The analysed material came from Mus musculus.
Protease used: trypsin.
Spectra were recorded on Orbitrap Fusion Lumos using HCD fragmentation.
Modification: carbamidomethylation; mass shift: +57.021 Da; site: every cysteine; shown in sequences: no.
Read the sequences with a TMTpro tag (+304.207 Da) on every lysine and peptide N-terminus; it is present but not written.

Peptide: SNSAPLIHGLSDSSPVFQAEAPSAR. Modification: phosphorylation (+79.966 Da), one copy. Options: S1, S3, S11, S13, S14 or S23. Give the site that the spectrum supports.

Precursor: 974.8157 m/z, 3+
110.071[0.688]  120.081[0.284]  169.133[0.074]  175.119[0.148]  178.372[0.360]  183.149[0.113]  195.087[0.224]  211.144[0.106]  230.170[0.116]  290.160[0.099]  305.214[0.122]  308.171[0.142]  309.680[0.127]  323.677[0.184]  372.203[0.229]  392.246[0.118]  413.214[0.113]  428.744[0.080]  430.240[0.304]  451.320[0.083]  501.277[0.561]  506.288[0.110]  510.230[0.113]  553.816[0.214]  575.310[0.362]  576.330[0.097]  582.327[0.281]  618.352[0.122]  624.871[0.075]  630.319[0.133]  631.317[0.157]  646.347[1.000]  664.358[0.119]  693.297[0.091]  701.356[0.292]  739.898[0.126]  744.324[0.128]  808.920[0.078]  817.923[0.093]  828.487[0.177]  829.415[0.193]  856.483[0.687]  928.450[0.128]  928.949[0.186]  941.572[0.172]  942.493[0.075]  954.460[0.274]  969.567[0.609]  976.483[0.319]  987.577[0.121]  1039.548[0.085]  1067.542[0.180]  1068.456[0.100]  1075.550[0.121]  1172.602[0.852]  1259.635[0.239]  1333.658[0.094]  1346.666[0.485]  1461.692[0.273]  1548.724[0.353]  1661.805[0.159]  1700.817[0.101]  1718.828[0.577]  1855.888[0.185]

The modification lies on S3, hence SNS[Phospho]APLIHGLSDSSPVFQAEAPSAR. Checked against b1 at 392.246 and b2 at 506.288: S3 fits, no fit for S1. S3 fits b6 at 954.460, y15 at 1548.724 and y17 at 1718.828; the alternative, S11, fails to. S3, not S13, is consistent with y13 at 1346.666, y15 at 1548.724 and y17 at 1718.828.

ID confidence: 0.98
What each peak is: 646.347 b4-98 | 1172.602 y11 | 110.071 immonium H | 856.483 b6-98 | 969.567 b7-98 | 1718.828 y17 | 501.277 y5 | 1346.666 y13 | 575.310 b3-98 | 1548.724 y15 | 976.483 y9 | 430.240 y4 | 701.356 y7 | 120.081 immonium F | 582.327 b9-98^2 | 954.460 b6 | 1461.692 y14 | 1259.635 y12 | 195.087 int HG | 553.816 b8-98^2 | 829.415 y8 | 928.949 y18^2 M+1 | 1855.888 y18 | 1067.542 b7 | 1661.805 y16 | 631.317 b9^2 | 175.119 y1 | 308.171 int IHG | 630.319 y6 | 928.450 y18^2 | 744.324 b4 | 739.898 b12-98^2 | 305.214 tag ion | 1075.550 y10 | 392.246 b1 | 183.149 int PL-28 | 413.214 y4-17 | 506.288 b2 | 211.144 int PL | 1700.817 y17-18 | 1039.548 a7